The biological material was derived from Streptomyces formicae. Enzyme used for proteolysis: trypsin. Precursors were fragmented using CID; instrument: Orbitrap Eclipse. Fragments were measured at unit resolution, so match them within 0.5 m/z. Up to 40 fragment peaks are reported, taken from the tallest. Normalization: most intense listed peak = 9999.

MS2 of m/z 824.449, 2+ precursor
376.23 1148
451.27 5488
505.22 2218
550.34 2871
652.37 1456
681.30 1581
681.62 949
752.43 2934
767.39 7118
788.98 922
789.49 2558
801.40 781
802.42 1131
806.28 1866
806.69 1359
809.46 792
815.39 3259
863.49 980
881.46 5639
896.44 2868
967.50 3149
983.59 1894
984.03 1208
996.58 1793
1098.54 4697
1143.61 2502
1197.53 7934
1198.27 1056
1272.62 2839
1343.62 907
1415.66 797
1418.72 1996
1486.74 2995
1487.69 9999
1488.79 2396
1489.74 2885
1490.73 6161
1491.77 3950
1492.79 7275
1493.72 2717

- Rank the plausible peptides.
  (tmtpro)-AEFDEAMVK(tmtpro)
How sure: 0.99

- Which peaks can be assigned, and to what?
  376.23 (b1) | 451.27 (y1) | 505.22 (b2) | 550.34 (y2) | 652.37 (b3) | 681.30 (y3) | 752.43 (y4) | 767.39 (b4) | 815.39 (prec-H2O++) | 863.49 (y5-H2O) | 881.46 (y5) | 896.44 (b5) | 967.50 (b6) | 996.58 (y6) | 1098.54 (b7) | 1143.61 (y7) | 1197.53 (b8) | 1272.62 (y8)

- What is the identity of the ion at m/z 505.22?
  m/z 505.22 is due to b2, that is, the first 2 residues (AE), charge 1+.

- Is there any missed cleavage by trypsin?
  None were missed.

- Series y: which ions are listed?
  y1, y2, y3, y4, y5, y6, y7 and y8.